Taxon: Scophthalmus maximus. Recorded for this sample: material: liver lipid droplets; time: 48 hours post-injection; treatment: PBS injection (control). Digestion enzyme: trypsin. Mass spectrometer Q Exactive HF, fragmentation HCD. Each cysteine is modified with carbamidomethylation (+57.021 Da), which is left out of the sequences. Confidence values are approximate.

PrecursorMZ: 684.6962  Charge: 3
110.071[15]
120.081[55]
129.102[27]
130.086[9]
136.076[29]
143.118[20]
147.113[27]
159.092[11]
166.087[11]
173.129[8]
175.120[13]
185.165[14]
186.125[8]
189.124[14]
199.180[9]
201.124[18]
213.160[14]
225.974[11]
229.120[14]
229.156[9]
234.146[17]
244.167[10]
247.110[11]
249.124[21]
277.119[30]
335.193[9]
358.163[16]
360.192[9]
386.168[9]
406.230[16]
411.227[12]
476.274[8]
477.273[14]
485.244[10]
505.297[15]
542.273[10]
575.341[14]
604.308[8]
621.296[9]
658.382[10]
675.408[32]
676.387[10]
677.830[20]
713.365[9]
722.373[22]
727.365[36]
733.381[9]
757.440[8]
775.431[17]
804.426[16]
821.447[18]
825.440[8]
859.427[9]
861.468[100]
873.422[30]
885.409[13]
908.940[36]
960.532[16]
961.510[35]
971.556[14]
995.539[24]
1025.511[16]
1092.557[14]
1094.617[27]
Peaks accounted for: y1+ +K 147.113, y3+ +ST 335.193, y4+ +A 406.230, y5+ +V 505.297, y7+ +GL 675.408, y9+ +GE 861.468, y10+ +V 960.532, b4+ 477.273, b7+ +VQA 775.431, b9+ +AD 961.510, b10+ +M 1092.557, y1-H2O+ 129.102, y1-NH3+ 130.086, y3-H2O++ 159.092, y7-NH3+ 658.382, b2-H2O+ 247.110, b3-H2O+ 360.192, internal-QAAD 386.168, Imm-Y 136.076
First choice: YTLVVQAADMVGEGLVASTK
Estimated confidence: very strong, 99%
Other possibilities: none
PTMs: none
Elemental formula: C90H150N22O30S
Calculated mass: 2051.0609 Da
Precursor mass error: +2.9 ppm
Explained intensity: 36%
Cleavages seen: 10 of 19
Order not fixed by the main ion series: Y1-V4, V5-A7, A8-D9, G12-E13, G14-L15, S18-T19